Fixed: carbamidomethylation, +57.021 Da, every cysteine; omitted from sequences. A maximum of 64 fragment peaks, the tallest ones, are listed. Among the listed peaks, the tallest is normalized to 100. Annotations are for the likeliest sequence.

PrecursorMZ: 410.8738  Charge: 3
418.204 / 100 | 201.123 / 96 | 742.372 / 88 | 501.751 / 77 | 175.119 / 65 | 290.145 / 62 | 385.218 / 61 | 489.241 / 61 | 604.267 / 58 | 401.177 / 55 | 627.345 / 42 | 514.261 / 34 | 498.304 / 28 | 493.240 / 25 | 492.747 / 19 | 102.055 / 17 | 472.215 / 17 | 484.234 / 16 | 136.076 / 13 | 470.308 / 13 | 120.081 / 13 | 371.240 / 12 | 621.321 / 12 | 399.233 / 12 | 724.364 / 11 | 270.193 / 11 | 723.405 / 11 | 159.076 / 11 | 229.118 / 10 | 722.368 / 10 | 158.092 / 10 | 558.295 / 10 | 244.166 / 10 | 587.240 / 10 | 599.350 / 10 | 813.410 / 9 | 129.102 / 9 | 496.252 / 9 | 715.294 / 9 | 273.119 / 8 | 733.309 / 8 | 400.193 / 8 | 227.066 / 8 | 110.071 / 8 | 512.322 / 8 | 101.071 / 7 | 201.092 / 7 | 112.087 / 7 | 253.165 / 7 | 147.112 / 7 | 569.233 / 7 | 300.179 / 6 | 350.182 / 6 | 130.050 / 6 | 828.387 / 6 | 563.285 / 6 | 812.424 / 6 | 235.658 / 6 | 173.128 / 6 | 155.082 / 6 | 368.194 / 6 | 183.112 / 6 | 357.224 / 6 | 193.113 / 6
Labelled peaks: y1 at 175.119 | y2 at 290.145 | y3 at 418.204 | y4 at 489.241 | y5 at 604.267 | y6 at 733.309 | y8²⁺ at 501.751 | y9²⁺ at 558.295 | b2 at 229.118 | b3 at 385.218 | b3²⁺ at 193.113 | b4 at 498.304 | b5 at 627.345 | b6 at 742.372 | b7 at 813.410 | y1-NH3 at 158.092 | y2-NH3 at 273.119 | y3-H2O at 400.193 | y3-NH3 at 401.177 | y3-NH3²⁺ at 201.092 | y4-NH3 at 472.215 | y5-NH3 at 587.240 | y6-H2O at 715.294 | y7-H2O at 828.387 | y8-H2O²⁺ at 492.747 | y8-NH3²⁺ at 493.240 | b3-NH3 at 368.194 | b6-H2O at 724.364 | a2 at 201.123 | a3 at 357.224 | a4 at 470.308 | a5 at 599.350 | LR internal at 270.193 | RLE internal at 399.233 | LRLE internal at 512.322 | RLED internal at 514.261 | imm. Q at 101.071 | imm. E at 102.055 | imm. R-NH3 at 112.087
Peptide candidates:
* DLRLEDAQDR (confidence 0.99)
Elemental formula: C49H83N17O20; Monoisotopic mass: 1229.6000 Da; Cleavages seen: 9 of 9; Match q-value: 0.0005

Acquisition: Recorded for this sample: run type: standard; material: synthetic tryptic peptide pool. Fragmentation was carried out by HCD, with Orbitrap Fusion ETD as the instrument. No biological sample was used; the peptides were synthesised.